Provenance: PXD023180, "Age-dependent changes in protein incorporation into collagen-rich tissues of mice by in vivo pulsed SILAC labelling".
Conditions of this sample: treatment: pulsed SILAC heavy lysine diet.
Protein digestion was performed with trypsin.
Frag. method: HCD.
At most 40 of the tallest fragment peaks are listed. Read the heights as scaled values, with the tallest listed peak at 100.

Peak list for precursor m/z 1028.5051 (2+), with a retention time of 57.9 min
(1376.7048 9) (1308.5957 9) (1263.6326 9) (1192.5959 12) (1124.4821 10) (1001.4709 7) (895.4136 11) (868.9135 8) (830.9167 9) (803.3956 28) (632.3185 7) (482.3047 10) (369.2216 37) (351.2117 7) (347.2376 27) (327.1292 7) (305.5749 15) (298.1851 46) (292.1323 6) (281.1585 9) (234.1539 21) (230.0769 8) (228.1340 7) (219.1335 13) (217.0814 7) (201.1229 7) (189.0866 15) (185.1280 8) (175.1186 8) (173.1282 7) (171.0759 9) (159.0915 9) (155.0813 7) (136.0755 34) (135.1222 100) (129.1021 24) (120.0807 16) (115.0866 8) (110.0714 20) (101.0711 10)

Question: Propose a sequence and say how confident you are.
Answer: YK[+6.0201]AISEELDHALNDMTSI, very high

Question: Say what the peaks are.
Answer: immonium H 110.0714; immonium Y 136.0755; int(TS-H2O) 171.0759; int(AI) 185.1280; int(TS) 189.0866; y2-H2O 201.1229; int(SE) 217.0814; y2 219.1335; int(LN) 228.1340; int(ND) 230.0769; b2-NH3 281.1585; b2 298.1851; b3-H2O 351.2117; b3 369.2216; b4 482.3047; b11 2+ 632.3185; b14 2+ 803.3956; b15 2+ 868.9135; y9 1001.4709; b10 1192.5959; b11 1263.6326; b12 1376.7048

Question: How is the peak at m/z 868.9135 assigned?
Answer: m/z 868.9135: b15 2+, the first 15 residues (YKAISEELDHALNDM), charge 2+.